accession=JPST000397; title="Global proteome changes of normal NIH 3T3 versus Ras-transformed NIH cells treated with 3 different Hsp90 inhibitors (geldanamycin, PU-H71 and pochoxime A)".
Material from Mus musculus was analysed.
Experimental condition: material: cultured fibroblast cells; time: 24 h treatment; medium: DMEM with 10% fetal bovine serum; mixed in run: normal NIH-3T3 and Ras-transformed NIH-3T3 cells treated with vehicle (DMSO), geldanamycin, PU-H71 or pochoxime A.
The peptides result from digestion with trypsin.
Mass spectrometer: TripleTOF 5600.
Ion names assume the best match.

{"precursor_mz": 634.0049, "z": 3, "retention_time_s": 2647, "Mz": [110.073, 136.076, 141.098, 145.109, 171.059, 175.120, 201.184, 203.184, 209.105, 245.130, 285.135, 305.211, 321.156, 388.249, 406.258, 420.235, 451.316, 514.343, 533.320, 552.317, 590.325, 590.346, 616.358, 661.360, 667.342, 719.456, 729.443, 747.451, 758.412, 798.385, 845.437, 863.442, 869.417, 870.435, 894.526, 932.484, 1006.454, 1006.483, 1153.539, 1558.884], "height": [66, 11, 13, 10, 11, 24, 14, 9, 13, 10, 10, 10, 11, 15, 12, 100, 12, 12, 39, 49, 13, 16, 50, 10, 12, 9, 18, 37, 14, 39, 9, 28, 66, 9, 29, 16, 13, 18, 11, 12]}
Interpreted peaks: 110.073 = Imm-H | 136.076 = Imm-Y | 175.120 = y1 | 209.105 = HA internal | 285.135 = FH internal | 305.211 = cleaved tag | 321.156 = y2-NH3 | 420.235 = b1 | 533.320 = b2 | 552.317 = y4 | 616.358 = b3-H2O | 667.342 = y5 | 719.456 = a4 | 729.443 = b4-H2O | 747.451 = b4 | 798.385 = y6 | 863.442 = b12++ | 869.417 = y7 | 894.526 = b5 | 1006.483 = y8 | 1153.539 = y9
Matches:
1) (itraq8)-DITLFHAMDTLYR [firm]
Modified residues: an iTRAQ 8-plex tag on the N-terminus
Theoretical neutral mass: 1898.9867 Da
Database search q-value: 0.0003
Protein match: Metastasis-associated protein MTA3 (Mta3, Q924K8)